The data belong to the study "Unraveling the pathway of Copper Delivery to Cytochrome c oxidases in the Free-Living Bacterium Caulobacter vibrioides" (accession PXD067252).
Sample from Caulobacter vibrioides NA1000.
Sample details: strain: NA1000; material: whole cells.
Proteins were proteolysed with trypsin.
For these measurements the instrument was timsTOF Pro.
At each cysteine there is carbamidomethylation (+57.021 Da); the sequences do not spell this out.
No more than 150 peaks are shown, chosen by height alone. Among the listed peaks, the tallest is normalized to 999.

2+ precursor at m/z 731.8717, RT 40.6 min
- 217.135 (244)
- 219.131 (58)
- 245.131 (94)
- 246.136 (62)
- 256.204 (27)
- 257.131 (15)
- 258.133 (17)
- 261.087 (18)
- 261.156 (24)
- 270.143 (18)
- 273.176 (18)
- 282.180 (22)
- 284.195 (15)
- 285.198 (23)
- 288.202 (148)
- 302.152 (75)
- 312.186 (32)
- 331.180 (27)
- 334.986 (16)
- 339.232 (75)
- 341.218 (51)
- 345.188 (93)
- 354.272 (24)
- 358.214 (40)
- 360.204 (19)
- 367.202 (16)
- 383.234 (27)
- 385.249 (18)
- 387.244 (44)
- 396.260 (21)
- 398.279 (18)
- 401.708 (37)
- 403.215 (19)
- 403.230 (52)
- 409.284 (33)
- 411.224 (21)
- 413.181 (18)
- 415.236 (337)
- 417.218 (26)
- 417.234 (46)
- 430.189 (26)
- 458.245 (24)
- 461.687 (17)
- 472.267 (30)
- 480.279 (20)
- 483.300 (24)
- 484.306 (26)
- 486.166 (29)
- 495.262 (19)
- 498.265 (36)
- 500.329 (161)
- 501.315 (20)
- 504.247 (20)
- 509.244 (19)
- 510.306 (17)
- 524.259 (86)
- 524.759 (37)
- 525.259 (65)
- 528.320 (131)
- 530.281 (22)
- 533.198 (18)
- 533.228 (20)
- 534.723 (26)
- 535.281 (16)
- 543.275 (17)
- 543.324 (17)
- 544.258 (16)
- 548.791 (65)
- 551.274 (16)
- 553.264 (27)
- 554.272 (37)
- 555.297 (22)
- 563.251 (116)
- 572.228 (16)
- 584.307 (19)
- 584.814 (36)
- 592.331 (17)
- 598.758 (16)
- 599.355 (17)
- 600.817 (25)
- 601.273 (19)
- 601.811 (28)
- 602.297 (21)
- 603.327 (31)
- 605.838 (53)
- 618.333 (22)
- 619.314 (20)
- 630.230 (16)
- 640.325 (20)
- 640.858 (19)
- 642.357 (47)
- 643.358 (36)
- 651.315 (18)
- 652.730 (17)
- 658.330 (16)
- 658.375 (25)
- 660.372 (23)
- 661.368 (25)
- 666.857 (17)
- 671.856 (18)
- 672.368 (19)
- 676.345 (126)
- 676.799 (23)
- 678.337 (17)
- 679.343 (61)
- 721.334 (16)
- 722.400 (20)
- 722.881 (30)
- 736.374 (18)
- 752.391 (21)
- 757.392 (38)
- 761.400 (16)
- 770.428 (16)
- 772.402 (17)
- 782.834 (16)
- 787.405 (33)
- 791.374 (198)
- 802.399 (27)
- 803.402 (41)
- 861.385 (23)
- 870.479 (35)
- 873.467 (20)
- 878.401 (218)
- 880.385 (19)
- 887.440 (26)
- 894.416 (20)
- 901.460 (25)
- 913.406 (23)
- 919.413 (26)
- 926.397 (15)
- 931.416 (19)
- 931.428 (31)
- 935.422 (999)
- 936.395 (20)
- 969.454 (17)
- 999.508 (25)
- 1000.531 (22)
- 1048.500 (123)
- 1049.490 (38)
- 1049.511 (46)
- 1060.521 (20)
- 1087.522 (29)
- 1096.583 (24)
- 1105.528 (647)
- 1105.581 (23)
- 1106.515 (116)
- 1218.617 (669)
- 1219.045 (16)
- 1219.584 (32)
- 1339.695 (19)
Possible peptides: {"MIIGIGSDLCDIR": 0.99}
PTMs: only the fixed ones
Molecular formula: C61H107N17O20S2
Monoisotopic mass: 1461.7320 Da
Share of listed intensity explained: 58%
From protein: Holo-[acyl-carrier-protein] synthase (acpS, B8H624)
Organism: Caulobacter vibrioides
Order not fixed by the main ion series: M1-I2, I12-R13
Matched peaks: 217.135 a2, 245.131 b2, 284.195 internal-IIG, 288.202 y2, 341.218 internal-IGIG, 358.214 b3, 387.244 a4, 403.230 y3, 415.236 b4, 500.329 a5, 510.306 b5-H2O, 528.320 b5, 544.258 y10-H2O²⁺, 553.264 y10²⁺, 563.251 y4, 658.330 y5-H2O, 672.368 b7, 676.345 y5, 787.405 b8, 791.374 y6, 861.385 y7-NH3, 878.401 y7, 935.422 y8, 1048.500 y9, 1049.511 y9 isotope, 1060.521 b10, 1087.522 y10-H2O, 1105.528 y10, 1218.617 y11